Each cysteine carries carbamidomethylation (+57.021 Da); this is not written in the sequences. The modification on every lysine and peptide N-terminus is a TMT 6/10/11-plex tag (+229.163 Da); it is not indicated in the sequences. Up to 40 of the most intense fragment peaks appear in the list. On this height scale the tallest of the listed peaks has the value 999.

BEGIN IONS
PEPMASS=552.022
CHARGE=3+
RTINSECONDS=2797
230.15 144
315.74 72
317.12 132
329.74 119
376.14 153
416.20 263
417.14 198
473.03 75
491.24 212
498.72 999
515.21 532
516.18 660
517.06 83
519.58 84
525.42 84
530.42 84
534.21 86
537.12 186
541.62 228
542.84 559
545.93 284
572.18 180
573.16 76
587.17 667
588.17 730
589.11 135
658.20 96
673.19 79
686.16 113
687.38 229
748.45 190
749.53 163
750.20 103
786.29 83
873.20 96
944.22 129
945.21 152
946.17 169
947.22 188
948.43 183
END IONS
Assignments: [(376.14, "y(1) +K"), (572.18, "y(3) +PV"), (673.19, "y(4) +T"), (498.72, "y(7)²⁺ +PPE"), (534.21, "y(8)²⁺ +A"), (587.17, "b(1) +K"), (658.20, "b(2) +A"), (329.74, "b(2)²⁺"), (491.24, "b(5)²⁺ +PPE"), (541.62, "b(6)²⁺ +T"), (545.93, "prec-H2O³⁺"), (573.16, "y(3) isotope")]
Top candidate: KAPPETPVK, confident
Molecular formula: C68[13C]12H135N14[15N]3O19 | Backbone bonds with an ion: 5 of 8 | Protein match: RNA-binding protein 45 (Rbm45, Q8BHN5) | Residues: 383-391

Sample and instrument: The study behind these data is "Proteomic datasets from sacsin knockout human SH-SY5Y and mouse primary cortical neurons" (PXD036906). Species of origin: Mus musculus. The peptides come from proteins digested with trypsin. For these spectra the fragmentation method was CID. Fragment tolerance: 0.5 m/z.